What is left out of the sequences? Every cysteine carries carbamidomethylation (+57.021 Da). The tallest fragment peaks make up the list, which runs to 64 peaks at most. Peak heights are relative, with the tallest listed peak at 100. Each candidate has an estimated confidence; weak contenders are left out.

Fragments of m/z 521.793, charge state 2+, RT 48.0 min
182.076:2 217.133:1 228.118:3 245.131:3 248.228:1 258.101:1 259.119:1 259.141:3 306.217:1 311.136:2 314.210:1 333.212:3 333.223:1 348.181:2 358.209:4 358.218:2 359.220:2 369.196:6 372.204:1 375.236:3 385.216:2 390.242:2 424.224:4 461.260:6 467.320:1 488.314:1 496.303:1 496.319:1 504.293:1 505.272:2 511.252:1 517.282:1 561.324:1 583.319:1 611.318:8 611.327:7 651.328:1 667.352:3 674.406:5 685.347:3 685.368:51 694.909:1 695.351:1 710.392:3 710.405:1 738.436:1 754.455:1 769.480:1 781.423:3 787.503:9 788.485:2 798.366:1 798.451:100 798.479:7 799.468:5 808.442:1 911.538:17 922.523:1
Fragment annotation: 375.236 y3 +VTR, 685.368 y5 +YF, 798.451 y6 +L, 911.538 y7 +I, 245.131 b2 +MI, 358.218 b3 +L, 259.141 y2-NH3, 358.209 y3-NH3, 504.293 y4-H2O, 505.272 y4-NH3, 667.352 y5-H2O, 781.423 y6-NH3, 390.242 int(ILY), 424.224 int(LYF), 511.252 int(YFVT)
Ranked matches:
  MILYFVTR, probability 99%
Modifications: none
Monoisotopic mass: 1041.5681 Da
Intensity explained: 66%
Cleavages seen: 4 of 7
Protein match: T9SS C-terminal target domain-containing protein (D1632_05325, A0A3M7LCD2)
Protein positions: 191-198
Taxon: Chryseobacterium nematophagum
Order taken from the database: Y4-F5, V6-R8

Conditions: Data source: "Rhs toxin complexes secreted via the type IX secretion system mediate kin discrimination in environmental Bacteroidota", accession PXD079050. The sample comes from Chryseobacterium nematophagum. The sample: material: culture supernatant (secreted proteins); genotype: wild type; time: overnight culture; extract: TCA precipitation. Proteolysis: trypsin. What were the spectra measured on? timsTOF HT.